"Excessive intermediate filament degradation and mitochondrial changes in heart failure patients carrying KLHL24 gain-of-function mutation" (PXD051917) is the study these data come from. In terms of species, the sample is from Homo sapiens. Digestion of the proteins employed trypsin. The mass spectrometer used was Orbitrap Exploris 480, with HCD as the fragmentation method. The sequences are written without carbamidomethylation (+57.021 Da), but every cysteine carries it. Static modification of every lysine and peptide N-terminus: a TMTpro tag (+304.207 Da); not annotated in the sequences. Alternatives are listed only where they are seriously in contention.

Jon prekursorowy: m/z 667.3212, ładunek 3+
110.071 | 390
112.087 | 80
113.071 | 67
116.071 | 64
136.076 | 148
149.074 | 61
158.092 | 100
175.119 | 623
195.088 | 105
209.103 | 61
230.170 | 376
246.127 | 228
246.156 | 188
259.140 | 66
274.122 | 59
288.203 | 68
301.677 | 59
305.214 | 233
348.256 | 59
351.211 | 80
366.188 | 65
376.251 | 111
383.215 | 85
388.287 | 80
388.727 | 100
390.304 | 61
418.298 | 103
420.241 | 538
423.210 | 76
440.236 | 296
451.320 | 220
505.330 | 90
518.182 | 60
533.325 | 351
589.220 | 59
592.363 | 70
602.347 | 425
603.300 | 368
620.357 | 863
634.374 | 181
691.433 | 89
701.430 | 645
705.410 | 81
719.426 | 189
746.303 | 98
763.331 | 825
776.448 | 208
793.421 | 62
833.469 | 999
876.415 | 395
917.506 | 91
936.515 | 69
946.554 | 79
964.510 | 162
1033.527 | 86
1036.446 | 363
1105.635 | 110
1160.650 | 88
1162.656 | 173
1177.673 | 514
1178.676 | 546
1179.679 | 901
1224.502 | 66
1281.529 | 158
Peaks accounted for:
imm H	110.071
imm R-NH3	112.087
imm Y	136.076
y1-NH3	158.092
y1	175.119
int(GH)	195.088
int(HA)	209.103
int(CI-CO)	246.127
y2	246.156
int(CI)	274.122
whole tag	305.214
y3-NH3	366.188
y3	383.215
b1	420.241
y4-NH3	423.210
y4	440.236
a2	505.330
int(CYGH)	518.182
b2	533.325
a3	592.363
b3-H2O	602.347
y5	603.300
b3	620.357
a4	691.433
b4	719.426
y6-NH3	746.303
y6	763.331
b5	776.448
b6	833.469
y7	876.415
a7	936.515
b7	964.510
y8	1036.446
y10	1224.502
y11	1281.529
Proposed peptide: DISVGGMCICYGHAR
Probability: 99%
Also possible: n/a
Modifications: only the fixed ones | Molecular formula: C77[13C]7H135N23[15N]2O25S3 | Precursor error: +1.0 ppm | Share of listed intensity explained: 64% | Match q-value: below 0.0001 | From protein: Laminin subunit alpha-2 (LAMA2, P24043) | Residues: 280-294 | Order not fixed by the main ion series: none
Another precursor seems to contribute: LTDAQILTR [z=2] - b3 634.374, y6 701.430, b4 705.410, y8 917.506, b6 946.554